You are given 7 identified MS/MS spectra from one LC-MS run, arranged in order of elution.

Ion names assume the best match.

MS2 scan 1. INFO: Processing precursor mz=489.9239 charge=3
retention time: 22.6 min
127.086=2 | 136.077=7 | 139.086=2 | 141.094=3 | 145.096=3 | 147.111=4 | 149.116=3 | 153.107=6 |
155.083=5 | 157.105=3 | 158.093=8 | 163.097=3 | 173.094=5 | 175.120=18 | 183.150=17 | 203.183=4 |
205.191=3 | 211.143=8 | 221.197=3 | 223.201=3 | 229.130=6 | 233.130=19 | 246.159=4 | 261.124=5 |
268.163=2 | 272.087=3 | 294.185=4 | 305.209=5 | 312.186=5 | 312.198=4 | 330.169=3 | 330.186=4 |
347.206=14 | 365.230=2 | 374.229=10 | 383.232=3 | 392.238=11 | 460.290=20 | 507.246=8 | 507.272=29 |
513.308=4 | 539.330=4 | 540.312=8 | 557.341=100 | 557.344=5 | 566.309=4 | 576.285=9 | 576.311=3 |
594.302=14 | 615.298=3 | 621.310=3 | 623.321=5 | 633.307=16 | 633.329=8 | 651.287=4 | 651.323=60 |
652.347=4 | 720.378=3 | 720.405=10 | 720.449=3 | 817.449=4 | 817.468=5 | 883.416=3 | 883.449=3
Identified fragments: 175.120 (y1+ +R) | 246.159 (y2+ +A) | 347.206 (y3+ +T) | 460.290 (y4+ +L) | 557.341 (y5+ +P) | 720.405 (y6+ +Y) | 817.449 (y7+ +P) | 392.238 (b1+ +(itraq8)-S) | 507.272 (b2+ +D) | 594.302 (b3+ +S) | 651.323 (b4+ +G) | 158.093 (y1-NH3+) | 229.130 (y2-NH3+) | 539.330 (y5-H2O+) | 540.312 (y5-NH3+) | 576.285 (b3-H2O+) | 633.307 (b4-H2O+) | 566.309 (a3+) | 127.086 (int GP-CO) | 145.096 (int TA-CO) | 155.083 (int GP) | 173.094 (int TA) | 183.150 (int PL-CO) | 211.143 (int PL) | 233.130 (int PY-CO) | 261.124 (int PY) | 383.232 (int PLTA) | 136.077 (Imm-Y)
Sequences that fit:
1. (itraq8)-SDSGPYPLTAR (firm)
Theoretical neutral mass: 1466.7672 Da
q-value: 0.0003
Protein: Titin (TTN, A0ABI8A553)
Order taken from the database: none

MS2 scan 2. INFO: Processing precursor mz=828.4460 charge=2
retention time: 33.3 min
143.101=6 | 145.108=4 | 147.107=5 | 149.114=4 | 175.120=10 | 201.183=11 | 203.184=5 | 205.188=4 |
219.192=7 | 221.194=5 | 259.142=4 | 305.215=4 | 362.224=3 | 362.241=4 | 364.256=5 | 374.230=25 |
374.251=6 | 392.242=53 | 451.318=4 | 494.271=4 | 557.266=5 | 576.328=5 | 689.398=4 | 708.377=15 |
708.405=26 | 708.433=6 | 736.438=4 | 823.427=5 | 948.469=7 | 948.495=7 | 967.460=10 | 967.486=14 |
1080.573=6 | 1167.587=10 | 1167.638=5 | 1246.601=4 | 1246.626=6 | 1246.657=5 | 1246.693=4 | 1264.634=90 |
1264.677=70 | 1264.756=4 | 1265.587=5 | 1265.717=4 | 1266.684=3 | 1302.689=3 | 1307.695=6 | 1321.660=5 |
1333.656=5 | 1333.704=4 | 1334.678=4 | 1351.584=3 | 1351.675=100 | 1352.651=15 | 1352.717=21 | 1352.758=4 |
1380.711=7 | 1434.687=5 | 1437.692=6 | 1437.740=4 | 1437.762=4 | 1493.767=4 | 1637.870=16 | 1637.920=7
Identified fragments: 175.120 (y1+ +R) | 494.271 (y4+ +FAT) | 708.405 (y6+ +LT) | 823.427 (y7+ +D) | 967.486 (y9+ +GS) | 1080.573 (y10+ +L) | 1167.587 (y11+ +S) | 1264.634 (y12+ +P) | 392.242 (b1+ +(itraq8)-S) | 576.328 (b3+ +PS) | 948.495 (b7+) | 1380.711 (b11+) | 259.142 (y2-NH3+) | 1246.657 (y12-H2O+) | 364.256 (a1+)
Sequences that fit:
1. (itraq8)-SPSLGSDLTFATR (firm)
Theoretical neutral mass: 1654.8833 Da
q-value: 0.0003
Protein: Syntrophin beta 2 (SNTB2, A0ABI7WBV6)
Order taken from the database: G5-S6, L8-T9, F10-A11

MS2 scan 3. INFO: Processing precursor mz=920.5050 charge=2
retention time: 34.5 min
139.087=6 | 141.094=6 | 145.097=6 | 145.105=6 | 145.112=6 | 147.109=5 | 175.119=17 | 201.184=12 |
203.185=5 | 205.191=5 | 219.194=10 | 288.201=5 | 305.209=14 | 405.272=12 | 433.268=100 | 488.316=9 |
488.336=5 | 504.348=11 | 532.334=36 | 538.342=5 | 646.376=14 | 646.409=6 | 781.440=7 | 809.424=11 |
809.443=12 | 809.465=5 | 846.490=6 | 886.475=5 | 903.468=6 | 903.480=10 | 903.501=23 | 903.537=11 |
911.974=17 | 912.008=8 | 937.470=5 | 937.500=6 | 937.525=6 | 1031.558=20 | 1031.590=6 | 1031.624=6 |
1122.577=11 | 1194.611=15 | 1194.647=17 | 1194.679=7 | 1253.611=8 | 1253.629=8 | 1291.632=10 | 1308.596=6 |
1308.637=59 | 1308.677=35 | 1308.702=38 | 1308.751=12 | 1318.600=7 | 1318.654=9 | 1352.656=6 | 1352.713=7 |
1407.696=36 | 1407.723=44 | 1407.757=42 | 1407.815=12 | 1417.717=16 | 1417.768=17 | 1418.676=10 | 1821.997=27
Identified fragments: 175.119 (y1+ +R) | 288.201 (y2+ +I) | 488.316 (y4+ +SL) | 846.490 (y7+ +QMV) | 903.501 (y8+ +G) | 1031.558 (y9+ +Q) | 1194.647 (y10+ +Y) | 1308.677 (y11+ +N) | 1407.757 (y12+ +V) | 433.268 (b1+ +(itraq8)-Q) | 532.334 (b2+ +V) | 646.376 (b3+ +N) | 809.443 (b4+ +Y) | 937.500 (b5+ +Q) | 1122.577 (b7+ +GQ) | 1253.629 (b8+ +M) | 1352.713 (b9+ +V) | 886.475 (y8-NH3+) | 1291.632 (y11-NH3+) | 405.272 (a1+) | 504.348 (a2+) | 912.008 (precursor-NH3++) | 305.209 (cleaved tag)
Sequences that fit:
1. (itraq8)-QVNYQGQMVSLIR (firm)
Theoretical neutral mass: 1838.9980 Da
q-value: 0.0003
Protein: Calpain-1 catalytic subunit (IARS1, A0ABI7ZY33)
Order taken from the database: S10-L11

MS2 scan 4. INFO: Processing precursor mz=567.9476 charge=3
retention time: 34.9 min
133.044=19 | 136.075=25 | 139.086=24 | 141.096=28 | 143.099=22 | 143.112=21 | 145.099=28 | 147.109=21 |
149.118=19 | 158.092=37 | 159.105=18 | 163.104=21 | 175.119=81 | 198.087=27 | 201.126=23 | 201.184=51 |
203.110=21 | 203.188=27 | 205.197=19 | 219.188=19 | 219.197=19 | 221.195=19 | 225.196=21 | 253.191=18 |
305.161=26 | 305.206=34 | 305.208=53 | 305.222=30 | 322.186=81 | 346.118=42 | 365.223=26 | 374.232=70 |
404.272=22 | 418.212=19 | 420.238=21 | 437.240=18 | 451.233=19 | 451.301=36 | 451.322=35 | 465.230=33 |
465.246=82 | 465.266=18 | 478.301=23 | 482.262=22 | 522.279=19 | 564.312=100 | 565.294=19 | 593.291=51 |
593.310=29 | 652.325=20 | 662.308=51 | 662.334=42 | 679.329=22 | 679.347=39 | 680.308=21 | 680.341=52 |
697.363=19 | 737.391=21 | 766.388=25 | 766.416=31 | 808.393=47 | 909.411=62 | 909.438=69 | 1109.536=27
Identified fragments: 175.119 (y1+ +R) | 322.186 (y2+ +F) | 451.233 (y3+ +E) | 564.312 (y4+ +L) | 679.347 (y5+ +D) | 808.393 (y6+ +E) | 909.438 (y7+ +T) | 1109.536 (y9+ +SL) | 465.246 (b1+ +(itraq8)-C(cam)) | 593.310 (b2+ +Q) | 680.341 (b3+ +S) | 158.092 (y1-NH3+) | 305.161 (y2-NH3+) | 662.308 (y5-NH3+) | 662.334 (b3-H2O+) | 437.240 (a1+) | 133.044 (Imm-C(cam))
Sequences that fit:
1. (itraq8)-C(cam)QSLTEDLEFR (firm)
Theoretical neutral mass: 1700.8346 Da
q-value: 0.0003
Protein: Lamin B1 (LMNB1, A0ABI7YMP2)
Order taken from the database: none

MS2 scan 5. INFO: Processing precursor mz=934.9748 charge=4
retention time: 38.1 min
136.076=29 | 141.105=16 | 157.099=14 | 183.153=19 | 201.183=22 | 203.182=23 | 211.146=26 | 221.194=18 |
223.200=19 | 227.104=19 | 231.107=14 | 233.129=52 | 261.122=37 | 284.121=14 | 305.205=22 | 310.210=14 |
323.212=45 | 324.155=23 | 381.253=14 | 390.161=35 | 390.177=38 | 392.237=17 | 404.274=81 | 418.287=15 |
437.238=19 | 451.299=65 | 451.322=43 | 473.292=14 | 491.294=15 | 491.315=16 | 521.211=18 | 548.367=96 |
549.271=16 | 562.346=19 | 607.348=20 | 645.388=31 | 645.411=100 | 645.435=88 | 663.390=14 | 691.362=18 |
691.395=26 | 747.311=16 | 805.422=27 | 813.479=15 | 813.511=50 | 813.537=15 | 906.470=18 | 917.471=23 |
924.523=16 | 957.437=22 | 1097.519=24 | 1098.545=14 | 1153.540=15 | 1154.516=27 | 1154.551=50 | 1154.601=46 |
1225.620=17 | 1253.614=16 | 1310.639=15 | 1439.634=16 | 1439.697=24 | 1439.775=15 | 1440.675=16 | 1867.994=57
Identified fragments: 451.322 (y1+ +K(itraq8)) | 548.367 (y2+ +P) | 645.435 (y3+ +P) | 323.212 (y3++) | 813.511 (y5+ +PA) | 404.274 (b1+ +(itraq8)-V) | 491.315 (b2+ +S) | 562.346 (b3+ +A) | 691.395 (b4+ +E) | 805.422 (b5+ +N) | 1097.519 (b7+ +EY) | 1154.551 (b8+ +G) | 1253.614 (b9+ +V) | 1310.639 (b10+ +G) | 1439.697 (b11+ +E) | 924.523 (y6-NH3+) | 473.292 (b2-H2O+) | 663.390 (a4+) | 1225.620 (a9+) | 284.121 (int GEP) | 310.210 (int PIV) | 324.155 (int PEP) | 390.161 (int EPY) | 437.238 (int PEPI) | 136.076 (Imm-Y)
Sequences that fit:
1. (itraq8)-VSAENEYGVGEPYEMPEPIVATEQPAPPK(itraq8) (good)
Theoretical neutral mass: 3735.8803 Da
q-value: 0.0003
Protein: Titin (TTN, A0ABI8A553)
Order taken from the database: E6-Y7, P12-Q24, P25-A26

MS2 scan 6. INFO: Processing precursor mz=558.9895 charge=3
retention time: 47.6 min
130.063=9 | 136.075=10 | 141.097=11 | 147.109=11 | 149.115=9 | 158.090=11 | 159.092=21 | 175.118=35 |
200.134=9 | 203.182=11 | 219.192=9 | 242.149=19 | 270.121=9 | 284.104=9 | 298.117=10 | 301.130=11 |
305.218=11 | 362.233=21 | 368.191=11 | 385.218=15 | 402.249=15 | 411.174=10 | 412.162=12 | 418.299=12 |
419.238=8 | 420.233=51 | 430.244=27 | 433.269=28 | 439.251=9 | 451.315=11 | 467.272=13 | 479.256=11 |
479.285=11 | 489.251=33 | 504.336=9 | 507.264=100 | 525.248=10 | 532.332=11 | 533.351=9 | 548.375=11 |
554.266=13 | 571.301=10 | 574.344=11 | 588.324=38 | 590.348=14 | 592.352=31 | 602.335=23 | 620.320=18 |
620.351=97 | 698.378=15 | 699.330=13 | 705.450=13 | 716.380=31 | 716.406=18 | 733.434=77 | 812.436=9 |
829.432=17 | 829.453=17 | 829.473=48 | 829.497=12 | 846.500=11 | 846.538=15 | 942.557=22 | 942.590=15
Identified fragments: 175.118 (y1+ +R) | 402.249 (y3+ +NI) | 588.324 (y4+ +W) | 716.380 (y5+ +Q) | 829.473 (y6+ +I) | 942.557 (y7+ +I) | 420.233 (b1+ +(itraq8)-D) | 507.264 (b2+ +S) | 620.351 (b3+ +L) | 733.434 (b4+ +L) | 846.538 (b5+ +I) | 158.090 (y1-NH3+) | 385.218 (y3-NH3+) | 571.301 (y4-NH3+) | 812.436 (y6-NH3+) | 602.335 (b3-H2O+) | 479.285 (a2+) | 592.352 (a3+) | 242.149 (int IQ) | 301.130 (int WN) | 159.092 (Imm-W)
Sequences that fit:
1. (itraq8)-DSLLIIQWNIR (firm)
Theoretical neutral mass: 1673.9771 Da
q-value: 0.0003
Order taken from the database: N9-I10

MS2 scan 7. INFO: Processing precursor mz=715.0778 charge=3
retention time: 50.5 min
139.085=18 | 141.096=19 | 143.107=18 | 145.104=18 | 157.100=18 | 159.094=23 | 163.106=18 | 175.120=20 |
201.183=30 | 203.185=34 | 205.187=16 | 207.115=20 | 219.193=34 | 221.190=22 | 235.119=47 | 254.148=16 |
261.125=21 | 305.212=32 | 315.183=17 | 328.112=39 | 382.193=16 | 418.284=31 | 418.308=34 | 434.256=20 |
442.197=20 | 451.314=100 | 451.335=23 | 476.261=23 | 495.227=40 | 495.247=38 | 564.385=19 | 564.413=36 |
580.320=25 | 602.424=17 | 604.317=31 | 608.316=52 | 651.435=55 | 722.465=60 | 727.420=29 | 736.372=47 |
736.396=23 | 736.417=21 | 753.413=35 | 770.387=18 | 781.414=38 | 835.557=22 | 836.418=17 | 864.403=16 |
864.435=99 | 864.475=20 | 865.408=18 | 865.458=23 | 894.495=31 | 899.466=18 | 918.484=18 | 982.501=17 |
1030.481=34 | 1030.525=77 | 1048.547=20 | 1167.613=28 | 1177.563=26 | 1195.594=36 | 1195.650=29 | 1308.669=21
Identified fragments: 451.314 (y1+ +K(itraq8)) | 564.413 (y2+ +L) | 651.435 (y3+ +S) | 722.465 (y4+ +A) | 835.557 (y5+ +L) | 418.284 (y5++) | 261.125 (b2+ +(ac)-AF) | 495.227 (b4+ +PH) | 608.316 (b5+ +L) | 736.372 (b6+ +Q) | 864.435 (b7+ +Q) | 1195.594 (b10+ +PSF) | 1308.669 (b11+ +L) | 1030.525 (b9-H2O+) | 1177.563 (b10-H2O+) | 781.414 (b14-H2O++) | 580.320 (a5+) | 235.119 (int PH) | 476.261 (int PHLQ) | 604.317 (int PHLQQ) | 305.212 (cleaved tag)
Sequences that fit:
1. (ac)-AFPHLQQPSFLLASLK(itraq8) (firm)
Theoretical neutral mass: 2142.2144 Da
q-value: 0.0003
Protein: Sphingomyelin phosphodiesterase 4 (SMPD4, A0ABI7XZS3)
Order taken from the database: A1-F2, P3-H4, P8-F10

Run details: Sample source (organism): Felis catus. Tissue lysed in urea/thiourea, trypsin digestion, 8-plex iTRAQ labelling, SCX into 20 fractions, nanoLC on C18, TripleTOF 5600 data-dependent acquisition. Sample conditions: time: 7 days post-infection. Protease: trypsin. MS used: TripleTOF 5600.